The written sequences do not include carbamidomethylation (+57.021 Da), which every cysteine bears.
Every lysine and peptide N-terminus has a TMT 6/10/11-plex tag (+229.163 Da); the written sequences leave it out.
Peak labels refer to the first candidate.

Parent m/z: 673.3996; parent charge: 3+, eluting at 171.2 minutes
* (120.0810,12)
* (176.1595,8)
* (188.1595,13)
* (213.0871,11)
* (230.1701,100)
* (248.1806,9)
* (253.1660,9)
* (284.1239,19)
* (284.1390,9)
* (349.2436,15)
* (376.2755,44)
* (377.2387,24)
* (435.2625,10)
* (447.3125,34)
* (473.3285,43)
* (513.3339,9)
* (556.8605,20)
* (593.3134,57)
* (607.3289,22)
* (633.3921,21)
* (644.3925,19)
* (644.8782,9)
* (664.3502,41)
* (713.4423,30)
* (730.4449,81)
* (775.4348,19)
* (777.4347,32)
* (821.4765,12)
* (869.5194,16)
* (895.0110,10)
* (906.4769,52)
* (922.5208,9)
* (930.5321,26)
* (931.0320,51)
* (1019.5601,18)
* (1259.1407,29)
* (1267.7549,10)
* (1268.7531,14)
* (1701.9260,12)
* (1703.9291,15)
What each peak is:
- 230.17: cleaved tag
- 730.44: y4
- 593.31: b3
- 906.48: b6
- 376.28: y1
- 664.35: b4
- 447.31: y2
- 777.43: b5
- 713.44: y10^2
- 377.24: b1
- 633.39: y3
- 556.86: y7^2
- 1019.56: b7
- 869.52: y5-NH3
- 349.24: a1
- 821.48: y12^2
- 120.08: imm. F
- 435.26: y5-NH3^2
- 644.88: b9^2
- 284.14: PW internal
Interpretation: FTDALELLRPWAK - firm, 99%
Elemental formula: C90[13C]8H154N20[15N]2O23
Mass error: +0.2 ppm
Share of listed intensity explained: 64%
Bonds covered: 10 of 12
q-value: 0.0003
Protein match: Tetratricopeptide repeat protein 39B (TTC39B, Q5VTQ0)
Protein positions: 151-163
Protein's organism: Homo sapiens
Precursor neutral mass: 2017.177 Da
Order not fixed by the main ion series: T2-D3, L8-R9

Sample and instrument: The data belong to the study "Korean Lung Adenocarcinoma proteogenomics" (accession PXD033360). Sample: Homo sapiens. Recorded for this sample: material: lung tissue; clinical group: never-smoker lung adenocarcinoma without EGFR or ALK alteration; extract: tryptic peptides, high-pH reversed-phase fraction, global proteome; fraction: 6. Enzyme: trypsin. Tandem mass spectra were obtained on Q Exactive by means of HCD fragmentation.